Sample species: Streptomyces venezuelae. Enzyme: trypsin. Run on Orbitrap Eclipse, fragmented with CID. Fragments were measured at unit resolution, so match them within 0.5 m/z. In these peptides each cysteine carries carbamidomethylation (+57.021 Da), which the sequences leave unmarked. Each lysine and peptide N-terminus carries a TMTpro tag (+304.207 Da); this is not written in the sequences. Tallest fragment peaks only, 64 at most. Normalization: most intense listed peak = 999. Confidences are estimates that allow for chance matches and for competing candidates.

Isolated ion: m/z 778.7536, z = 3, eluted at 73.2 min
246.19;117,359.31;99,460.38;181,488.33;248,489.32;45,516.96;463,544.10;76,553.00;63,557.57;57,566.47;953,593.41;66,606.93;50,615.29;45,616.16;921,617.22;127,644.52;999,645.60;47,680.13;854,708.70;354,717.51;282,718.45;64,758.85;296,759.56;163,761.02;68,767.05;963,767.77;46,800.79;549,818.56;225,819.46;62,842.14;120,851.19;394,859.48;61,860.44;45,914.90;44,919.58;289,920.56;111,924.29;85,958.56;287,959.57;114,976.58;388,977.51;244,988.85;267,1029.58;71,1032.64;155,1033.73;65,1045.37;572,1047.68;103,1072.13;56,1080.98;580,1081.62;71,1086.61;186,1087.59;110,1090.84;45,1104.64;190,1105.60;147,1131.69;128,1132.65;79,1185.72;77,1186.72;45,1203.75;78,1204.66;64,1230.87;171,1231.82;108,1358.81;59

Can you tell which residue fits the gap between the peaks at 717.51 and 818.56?
Gap: 101.05 | Match: threonine (T) | Residue mass: 101.05

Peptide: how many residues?
20 residues in total.

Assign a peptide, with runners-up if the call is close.
VEEGEAIVVGAGTTTQELAR, probability 99%

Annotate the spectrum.
- 644.52: b10 2+
- 566.47: b8 2+
- 616.16: b9 2+
- 680.13: b11 2+
- 1080.98: b19 2+
- 1045.37: b18 2+
- 800.79: b14-H2O 2+
- 516.96: b7 2+
- 851.19: b15-H2O 2+
- 976.58: y9
- 708.70: y14 2+ or b12 2+
- 758.85: b13 2+
- 919.58: y8 or b6
- 958.56: y9-H2O
- 717.51: y6
- 988.85: b17 2+
- 488.33: y4
- 977.51: y9 iso1
- 818.56: y7
- 1104.64: y11
- 1086.61: y11-H2O
- 460.38: y8 2+ or b6 2+
- 1230.87: b9
- 1032.64: b7
- 1105.60: y11 iso1
- 1131.69: b8
- 246.19: y2
- 1087.59: y11-H2O iso1
- 1231.82: b9 iso1
- 1047.68: y10
- 359.31: y3
- 924.29: b16 2+
- 1132.65: b8 iso1
- 1203.75: y12
- 1185.72: y12-H2O
- 1029.58: y10-H2O
- 593.41: y12-H2O 2+
- 1033.73: b7 iso1
- 718.45: y6 iso1
- 1204.66: y12 iso1
- 553.00: y11 2+
- 819.46: y7 iso1
- 1358.81: b11
- 489.32: y4 iso1

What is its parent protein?
DeoR family transcriptional regulator (DEJ47_23795, A0A5P2BIV0), residues 90 to 109 (shared; other genes: 3).

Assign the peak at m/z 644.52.
The signal at m/z 644.52 is annotated b10 2+: the first 10 residues (VEEGEAIVVG), charge 2+.